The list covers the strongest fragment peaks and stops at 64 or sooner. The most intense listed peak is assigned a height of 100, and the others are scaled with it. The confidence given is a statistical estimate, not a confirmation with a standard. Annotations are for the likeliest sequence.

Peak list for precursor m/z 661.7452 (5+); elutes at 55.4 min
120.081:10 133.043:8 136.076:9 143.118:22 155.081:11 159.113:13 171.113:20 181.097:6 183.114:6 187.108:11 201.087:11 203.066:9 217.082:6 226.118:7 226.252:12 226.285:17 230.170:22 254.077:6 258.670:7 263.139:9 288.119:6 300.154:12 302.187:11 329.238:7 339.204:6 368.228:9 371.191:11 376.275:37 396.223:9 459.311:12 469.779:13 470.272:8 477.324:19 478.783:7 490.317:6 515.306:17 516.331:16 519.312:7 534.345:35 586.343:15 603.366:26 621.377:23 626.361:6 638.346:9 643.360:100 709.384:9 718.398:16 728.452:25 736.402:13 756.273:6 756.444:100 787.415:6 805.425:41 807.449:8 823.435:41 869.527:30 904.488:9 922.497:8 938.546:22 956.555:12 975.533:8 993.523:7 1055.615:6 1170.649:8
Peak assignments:
376.28: y(1)
477.32: y(2)
534.35: y(3)
621.38: y(4)
736.40: y(5)
823.44: y(6)
922.50: y(7)
329.24: b(1)
515.31: b(3)
586.34: b(4)
643.36: b(5)
756.44: b(6)
869.53: b(7)
956.56: b(8)
1170.65: b(10)
459.31: y(2)-H2O
516.33: y(3)-H2O
258.67: y(3)-H2O^2
603.37: y(4)-H2O
302.19: y(4)-H2O^2
718.40: y(5)-H2O
805.43: y(6)-H2O
904.49: y(7)-H2O
975.53: y(8)-H2O
938.55: b(8)-H2O
728.45: a(6)
143.12: int. GL-CO
155.08: int. GP
159.11: int. SV-CO
171.11: int. GL
187.11: int. SV
201.09: int. EA
203.07: int. SD
217.08: int. SE
226.12: int. AGP
288.12: int. SEA
300.15: int. GLE
339.20: int. PGAL
371.19: int. EAGL
396.22: int. PGALG
133.04: imm. C(cam)
230.17: intact tag
Best candidate: [TMT6plex]-VGEAGLLSVDC[Carbamidomethyl]SEAGPGALGLEAVSDSGTK[TMT6plex]
Conf.: almost certain, 99%
Other contenders: none close
Modifications: a TMT 6/10/11-plex tag on the N-terminus, carbamidomethylation on C11 and a TMT 6/10/11-plex tag on K30; Error: -0.4 ppm; Share of listed intensity explained: 82%; Cleavages seen: 15 of 29; From protein: Filamin-B (FLNB, O75369); Taxon: Homo sapiens

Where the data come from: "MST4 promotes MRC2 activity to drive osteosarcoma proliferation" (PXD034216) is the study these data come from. Sample organism: Homo sapiens. The sample: strain: SaOS-2; material: osteosarcoma cells; tmt mix: MST4 overexpression and empty vector control, three replicates each. Proteins were digested with trypsin. Setup: Orbitrap Fusion, HCD.